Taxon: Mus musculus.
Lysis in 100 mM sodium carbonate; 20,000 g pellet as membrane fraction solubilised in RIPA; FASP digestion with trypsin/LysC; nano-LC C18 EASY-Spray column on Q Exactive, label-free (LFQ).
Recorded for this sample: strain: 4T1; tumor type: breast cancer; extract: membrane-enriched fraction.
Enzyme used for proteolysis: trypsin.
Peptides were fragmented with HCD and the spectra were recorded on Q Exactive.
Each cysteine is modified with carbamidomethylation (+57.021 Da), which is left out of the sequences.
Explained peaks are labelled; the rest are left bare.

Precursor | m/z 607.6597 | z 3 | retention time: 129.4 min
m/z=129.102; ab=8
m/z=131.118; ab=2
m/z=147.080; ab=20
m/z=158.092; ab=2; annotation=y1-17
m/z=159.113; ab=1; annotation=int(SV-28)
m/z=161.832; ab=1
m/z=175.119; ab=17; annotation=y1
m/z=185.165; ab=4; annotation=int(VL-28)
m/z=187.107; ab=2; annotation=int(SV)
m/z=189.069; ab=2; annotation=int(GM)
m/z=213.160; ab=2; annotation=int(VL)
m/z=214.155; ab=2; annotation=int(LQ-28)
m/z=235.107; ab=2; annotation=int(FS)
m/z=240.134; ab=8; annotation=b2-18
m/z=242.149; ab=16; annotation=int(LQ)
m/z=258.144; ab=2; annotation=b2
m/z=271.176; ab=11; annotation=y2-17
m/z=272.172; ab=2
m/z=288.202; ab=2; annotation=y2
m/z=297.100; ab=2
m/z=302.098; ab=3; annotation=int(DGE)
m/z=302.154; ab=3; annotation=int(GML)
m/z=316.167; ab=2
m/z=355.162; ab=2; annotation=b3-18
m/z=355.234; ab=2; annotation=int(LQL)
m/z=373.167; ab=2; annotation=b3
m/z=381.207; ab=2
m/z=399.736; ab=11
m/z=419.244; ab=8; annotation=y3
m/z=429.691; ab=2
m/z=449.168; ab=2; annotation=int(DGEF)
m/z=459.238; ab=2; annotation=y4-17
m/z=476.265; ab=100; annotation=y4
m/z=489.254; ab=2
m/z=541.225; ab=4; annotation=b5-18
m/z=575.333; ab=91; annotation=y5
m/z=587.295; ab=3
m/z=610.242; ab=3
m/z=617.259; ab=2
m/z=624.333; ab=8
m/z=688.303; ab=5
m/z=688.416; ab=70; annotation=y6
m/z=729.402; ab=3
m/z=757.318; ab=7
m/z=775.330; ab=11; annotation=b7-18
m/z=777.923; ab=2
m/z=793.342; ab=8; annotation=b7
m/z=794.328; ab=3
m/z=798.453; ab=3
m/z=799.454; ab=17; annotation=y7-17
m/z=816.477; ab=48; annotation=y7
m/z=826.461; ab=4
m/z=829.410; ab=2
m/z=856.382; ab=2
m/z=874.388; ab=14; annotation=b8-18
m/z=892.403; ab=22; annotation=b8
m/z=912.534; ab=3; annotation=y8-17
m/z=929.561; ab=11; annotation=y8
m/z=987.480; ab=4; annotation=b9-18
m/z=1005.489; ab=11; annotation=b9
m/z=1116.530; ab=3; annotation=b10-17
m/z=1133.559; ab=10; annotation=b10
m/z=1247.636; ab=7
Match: EKDGEFSVLQLVGMLR 0.99
Mods: none; Elemental formula: C80H133N21O25S; Monoisotopic mass: 1819.9502 Da; Precursor error: +3.9 ppm; Species: Mus musculus